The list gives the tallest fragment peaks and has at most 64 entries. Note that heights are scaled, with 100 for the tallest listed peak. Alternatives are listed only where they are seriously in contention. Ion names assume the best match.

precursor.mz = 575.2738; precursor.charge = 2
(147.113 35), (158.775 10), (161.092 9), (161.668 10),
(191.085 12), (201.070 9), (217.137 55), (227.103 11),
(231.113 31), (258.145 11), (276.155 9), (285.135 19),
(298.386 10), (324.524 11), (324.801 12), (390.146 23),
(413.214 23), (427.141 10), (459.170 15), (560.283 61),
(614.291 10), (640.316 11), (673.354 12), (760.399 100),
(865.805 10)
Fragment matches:
* 147.113 = y1
* 276.155 = y2
* 413.214 = y3
* 560.283 = y4
* 760.399 = y6
* 390.146 = b3
* 258.145 = y2-18
* 459.170 = b4-18
* 231.113 = a2
* 285.135 = FH internal
Best hit: [Gln->pyro-Glu]-QFMSLFHEK 0.99
Formula: C54H76N12O14S
Monoisotopic mass: 1148.5325 Da
Matched intensity: 62%
Cleavages seen: 5 of 8
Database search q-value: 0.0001
Protein: Dynein heavy chain, cytoplasmic (dhc-1, Q19020)
Position in protein: 3125-3133
Species: Caenorhabditis elegans
Measured neutral mass: 1148.533 Da
Stretches of unproven order: Q1-M3, S4-L5

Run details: Taxon: Caenorhabditis elegans. Sample details: material: whole worm lysate, RNA bait pulldown; time: gravid adult; medium: NGM plates with E. coli HB101. The protein sample was treated with trypsin for digestion. MS used: Q Exactive. Multiply charged fragments may be listed at their singly charged m/z, since the data were charge-deconvoluted.